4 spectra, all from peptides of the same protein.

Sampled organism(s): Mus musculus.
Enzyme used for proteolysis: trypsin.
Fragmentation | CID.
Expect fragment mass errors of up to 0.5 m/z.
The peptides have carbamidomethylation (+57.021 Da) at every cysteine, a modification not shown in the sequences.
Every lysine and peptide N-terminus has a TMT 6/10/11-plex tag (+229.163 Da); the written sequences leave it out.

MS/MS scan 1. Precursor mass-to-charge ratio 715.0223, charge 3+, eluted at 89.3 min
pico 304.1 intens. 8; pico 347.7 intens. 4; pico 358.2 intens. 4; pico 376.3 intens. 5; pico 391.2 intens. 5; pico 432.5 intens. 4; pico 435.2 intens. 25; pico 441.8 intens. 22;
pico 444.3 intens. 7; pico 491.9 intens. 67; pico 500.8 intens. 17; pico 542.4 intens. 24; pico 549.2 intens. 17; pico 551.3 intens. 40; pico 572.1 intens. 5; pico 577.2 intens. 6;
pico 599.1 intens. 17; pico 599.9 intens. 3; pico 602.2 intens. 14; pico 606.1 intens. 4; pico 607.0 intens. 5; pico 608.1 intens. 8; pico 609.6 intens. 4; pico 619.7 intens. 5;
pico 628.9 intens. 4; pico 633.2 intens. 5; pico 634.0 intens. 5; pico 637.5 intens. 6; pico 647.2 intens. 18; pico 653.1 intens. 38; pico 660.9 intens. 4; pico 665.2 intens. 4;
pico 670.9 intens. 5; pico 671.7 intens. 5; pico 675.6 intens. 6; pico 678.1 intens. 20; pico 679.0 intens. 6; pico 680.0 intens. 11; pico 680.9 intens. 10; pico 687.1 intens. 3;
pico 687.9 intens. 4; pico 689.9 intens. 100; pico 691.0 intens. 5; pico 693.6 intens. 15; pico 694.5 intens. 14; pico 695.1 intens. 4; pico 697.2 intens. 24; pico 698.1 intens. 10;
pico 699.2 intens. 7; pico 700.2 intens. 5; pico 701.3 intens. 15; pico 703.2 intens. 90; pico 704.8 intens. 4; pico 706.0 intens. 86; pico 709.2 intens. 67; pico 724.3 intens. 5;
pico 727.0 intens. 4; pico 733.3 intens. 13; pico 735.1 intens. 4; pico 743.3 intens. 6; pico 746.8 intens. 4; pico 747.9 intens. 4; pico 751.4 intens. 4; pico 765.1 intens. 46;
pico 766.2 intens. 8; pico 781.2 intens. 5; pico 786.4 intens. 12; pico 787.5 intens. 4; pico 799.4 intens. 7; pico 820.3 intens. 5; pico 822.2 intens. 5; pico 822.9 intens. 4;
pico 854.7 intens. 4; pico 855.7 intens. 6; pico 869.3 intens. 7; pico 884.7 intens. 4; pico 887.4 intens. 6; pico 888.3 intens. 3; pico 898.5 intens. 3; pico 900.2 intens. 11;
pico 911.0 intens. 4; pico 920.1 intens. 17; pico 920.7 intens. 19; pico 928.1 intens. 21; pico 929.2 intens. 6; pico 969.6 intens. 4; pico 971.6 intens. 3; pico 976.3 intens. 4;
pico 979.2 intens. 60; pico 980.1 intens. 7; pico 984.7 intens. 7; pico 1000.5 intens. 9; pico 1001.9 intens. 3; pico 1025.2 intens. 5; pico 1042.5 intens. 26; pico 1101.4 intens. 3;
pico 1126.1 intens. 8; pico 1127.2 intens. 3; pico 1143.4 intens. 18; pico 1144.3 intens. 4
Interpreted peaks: b11²⁺ 689.9; precursor-H2O³⁺ 709.2; b8-H2O²⁺ 491.9; y6 765.1; b9²⁺ 551.3; y8 1042.5; y3 435.2; b9-H2O²⁺ 542.4; y7 928.1; y5 678.1; b15²⁺ 920.7; y9 1143.4; b8²⁺ 500.8; y4 549.2; b4 602.2; b12²⁺ 733.3; b6 786.4; y16²⁺ 900.2; b8 1000.5; y2 304.1; y6 13C 766.2; y7 13C 929.2; b7 887.4; y5 13C 679.0; y9 13C 1144.3; b6 13C 787.5; b7 13C 888.3; b9 1101.4
Sequences that fit:
#1 DSGIIATLTNYSENMER	firm, 99%

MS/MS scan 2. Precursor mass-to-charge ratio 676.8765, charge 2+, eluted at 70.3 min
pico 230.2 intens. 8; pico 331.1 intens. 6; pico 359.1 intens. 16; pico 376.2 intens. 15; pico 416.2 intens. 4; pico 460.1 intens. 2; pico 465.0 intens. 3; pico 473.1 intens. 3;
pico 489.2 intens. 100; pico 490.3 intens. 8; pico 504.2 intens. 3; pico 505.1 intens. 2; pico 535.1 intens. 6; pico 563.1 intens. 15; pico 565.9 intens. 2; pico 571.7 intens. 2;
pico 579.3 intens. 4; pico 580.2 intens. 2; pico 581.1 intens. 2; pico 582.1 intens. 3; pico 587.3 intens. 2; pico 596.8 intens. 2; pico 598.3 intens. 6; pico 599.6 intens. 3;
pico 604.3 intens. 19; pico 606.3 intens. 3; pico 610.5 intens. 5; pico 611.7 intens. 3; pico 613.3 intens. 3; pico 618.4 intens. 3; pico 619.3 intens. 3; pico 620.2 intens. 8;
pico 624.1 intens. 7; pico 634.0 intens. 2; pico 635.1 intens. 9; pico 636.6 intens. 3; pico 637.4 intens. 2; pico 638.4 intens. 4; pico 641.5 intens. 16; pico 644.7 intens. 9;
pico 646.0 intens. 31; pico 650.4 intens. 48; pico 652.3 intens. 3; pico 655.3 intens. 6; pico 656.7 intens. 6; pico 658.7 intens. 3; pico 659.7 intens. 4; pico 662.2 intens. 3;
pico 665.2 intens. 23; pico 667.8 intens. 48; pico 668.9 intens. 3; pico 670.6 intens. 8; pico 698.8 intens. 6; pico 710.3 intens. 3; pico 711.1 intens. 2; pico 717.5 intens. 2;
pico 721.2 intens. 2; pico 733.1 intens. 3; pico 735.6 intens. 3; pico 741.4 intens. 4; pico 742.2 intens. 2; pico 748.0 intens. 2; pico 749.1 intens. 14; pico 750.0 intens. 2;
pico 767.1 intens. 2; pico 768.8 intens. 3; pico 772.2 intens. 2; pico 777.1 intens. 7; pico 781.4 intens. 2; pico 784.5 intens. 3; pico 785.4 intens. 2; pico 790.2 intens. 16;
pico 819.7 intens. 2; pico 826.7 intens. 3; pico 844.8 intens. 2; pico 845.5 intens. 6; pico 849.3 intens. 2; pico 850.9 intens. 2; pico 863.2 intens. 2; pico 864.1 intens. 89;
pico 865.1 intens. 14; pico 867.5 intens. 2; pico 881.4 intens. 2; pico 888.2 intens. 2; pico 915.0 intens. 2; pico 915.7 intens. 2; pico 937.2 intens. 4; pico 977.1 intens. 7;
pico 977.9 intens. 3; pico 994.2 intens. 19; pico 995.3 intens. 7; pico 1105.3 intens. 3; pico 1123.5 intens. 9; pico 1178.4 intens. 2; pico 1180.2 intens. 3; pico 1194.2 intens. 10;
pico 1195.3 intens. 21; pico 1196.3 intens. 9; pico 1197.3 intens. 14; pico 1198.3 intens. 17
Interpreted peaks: y2 489.2; b6 864.1; precursor-H2O²⁺ 667.8; y3 604.3; y7 994.2; b1 359.1; y5 790.2; b3 563.1; y1 376.2; b6 13C 865.1; b5 749.1; b4 620.2; y2 13C 490.3; y7 13C 995.3; a3 535.1; a1 331.1; b2 416.2; y3-NH3 587.3; b5 13C 750.0
Sequences that fit:
#1 EGFGEDLK	firm, 99%

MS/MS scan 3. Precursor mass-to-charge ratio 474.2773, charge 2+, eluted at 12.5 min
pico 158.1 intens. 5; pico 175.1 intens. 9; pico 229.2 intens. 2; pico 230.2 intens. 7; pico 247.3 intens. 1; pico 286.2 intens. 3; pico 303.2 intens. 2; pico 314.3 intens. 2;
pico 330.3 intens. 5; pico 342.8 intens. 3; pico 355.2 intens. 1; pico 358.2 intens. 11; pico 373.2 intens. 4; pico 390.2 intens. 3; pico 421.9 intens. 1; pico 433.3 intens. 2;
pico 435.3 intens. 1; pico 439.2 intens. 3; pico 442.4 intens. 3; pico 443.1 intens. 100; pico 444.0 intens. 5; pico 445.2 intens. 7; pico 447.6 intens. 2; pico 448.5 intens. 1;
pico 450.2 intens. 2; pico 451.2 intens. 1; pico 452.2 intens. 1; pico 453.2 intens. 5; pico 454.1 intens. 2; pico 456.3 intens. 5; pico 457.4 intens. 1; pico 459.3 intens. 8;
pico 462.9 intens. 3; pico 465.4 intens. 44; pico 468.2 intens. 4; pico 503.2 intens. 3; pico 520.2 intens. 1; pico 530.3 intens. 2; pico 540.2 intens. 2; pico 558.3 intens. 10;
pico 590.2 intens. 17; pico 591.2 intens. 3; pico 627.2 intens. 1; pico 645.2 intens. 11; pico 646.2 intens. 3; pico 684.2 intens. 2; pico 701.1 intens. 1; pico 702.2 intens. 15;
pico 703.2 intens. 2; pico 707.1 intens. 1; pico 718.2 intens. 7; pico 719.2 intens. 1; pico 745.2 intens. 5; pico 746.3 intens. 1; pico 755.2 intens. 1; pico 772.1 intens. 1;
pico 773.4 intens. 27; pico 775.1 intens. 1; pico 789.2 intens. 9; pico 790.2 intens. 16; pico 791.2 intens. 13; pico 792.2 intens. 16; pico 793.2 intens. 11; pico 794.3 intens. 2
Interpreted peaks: precursor-H2O²⁺ 465.4; b6 773.4; y6 590.2; b5 702.2; b4 645.2; b1 358.2; b3 558.3; y1 175.1; b2 445.2; a1 330.3; y1-NH3 158.1; y4-NH3 373.2; y5 503.2; y4 390.2; y3-NH3 286.2; b4 13C 646.2; y6 13C 591.2; b5 13C 703.2; a3 530.3; b3-H2O 540.2
Sequences that fit:
#1 QSLSGAR	firm, 99%

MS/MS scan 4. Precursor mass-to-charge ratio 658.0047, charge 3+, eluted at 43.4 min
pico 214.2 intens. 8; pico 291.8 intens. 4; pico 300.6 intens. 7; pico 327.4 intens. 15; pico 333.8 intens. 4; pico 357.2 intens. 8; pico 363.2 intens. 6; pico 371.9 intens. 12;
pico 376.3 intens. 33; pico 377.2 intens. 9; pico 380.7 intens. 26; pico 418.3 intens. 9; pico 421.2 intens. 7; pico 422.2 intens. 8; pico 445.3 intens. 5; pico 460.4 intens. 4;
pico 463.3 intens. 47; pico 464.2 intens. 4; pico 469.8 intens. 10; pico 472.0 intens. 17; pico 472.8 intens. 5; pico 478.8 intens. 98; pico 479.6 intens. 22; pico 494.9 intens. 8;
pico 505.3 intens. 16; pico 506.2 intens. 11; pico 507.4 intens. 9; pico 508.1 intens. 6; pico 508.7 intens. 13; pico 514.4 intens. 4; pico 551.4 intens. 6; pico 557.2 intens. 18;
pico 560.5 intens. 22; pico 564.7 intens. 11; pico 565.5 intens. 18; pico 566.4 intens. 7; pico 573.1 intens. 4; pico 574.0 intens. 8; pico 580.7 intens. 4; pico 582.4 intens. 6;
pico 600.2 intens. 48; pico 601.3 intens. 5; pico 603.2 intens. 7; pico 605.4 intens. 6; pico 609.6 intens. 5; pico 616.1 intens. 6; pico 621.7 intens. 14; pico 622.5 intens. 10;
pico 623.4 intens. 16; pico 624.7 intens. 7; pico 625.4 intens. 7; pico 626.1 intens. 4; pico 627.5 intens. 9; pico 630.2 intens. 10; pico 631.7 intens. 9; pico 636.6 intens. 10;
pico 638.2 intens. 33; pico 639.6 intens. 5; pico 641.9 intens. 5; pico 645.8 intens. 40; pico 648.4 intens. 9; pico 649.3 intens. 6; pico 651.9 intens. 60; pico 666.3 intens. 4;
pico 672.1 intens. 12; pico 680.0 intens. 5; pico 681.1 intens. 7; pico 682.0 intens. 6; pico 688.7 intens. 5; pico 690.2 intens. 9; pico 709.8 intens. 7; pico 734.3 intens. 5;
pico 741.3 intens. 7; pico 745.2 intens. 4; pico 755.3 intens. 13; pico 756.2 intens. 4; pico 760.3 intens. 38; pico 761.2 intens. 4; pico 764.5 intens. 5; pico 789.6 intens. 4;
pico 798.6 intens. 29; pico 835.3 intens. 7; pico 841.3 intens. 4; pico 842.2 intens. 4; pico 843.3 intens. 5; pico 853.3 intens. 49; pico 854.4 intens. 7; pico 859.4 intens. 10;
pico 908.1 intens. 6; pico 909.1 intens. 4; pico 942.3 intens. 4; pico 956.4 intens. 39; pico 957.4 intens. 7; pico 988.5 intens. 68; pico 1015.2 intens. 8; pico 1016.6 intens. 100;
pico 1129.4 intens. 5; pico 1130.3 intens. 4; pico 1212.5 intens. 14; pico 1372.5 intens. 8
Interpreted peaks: y6²⁺ 478.8; precursor-H2O³⁺ 651.9; b6 853.3; y3 600.2; y2 463.3; y6 956.4; y4 760.3; y1 376.3; b12²⁺ 798.6; y4²⁺ 380.7; y7²⁺ 560.5; b8²⁺ 557.2; b9 1212.5; b7²⁺ 508.7; b11²⁺ or y11-H2O²⁺ 755.3; y6-H2O²⁺ 469.8; y5 859.4; y1 13C 377.2; b5 690.2; b6-H2O²⁺ 418.3; b10 1372.5; y3²⁺ 300.6; y6 13C 957.4; b6-H2O 835.3; b6 13C 854.4; b4 603.2; y8²⁺ 641.9; y3 13C 601.3; y11²⁺ 764.5; y2 13C 464.2; y4 13C 761.2
Sequences that fit:
#1 SQSASYYPVCHSK	firm, 99%

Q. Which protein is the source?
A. Protein TANC2 (Tanc2, A2A690).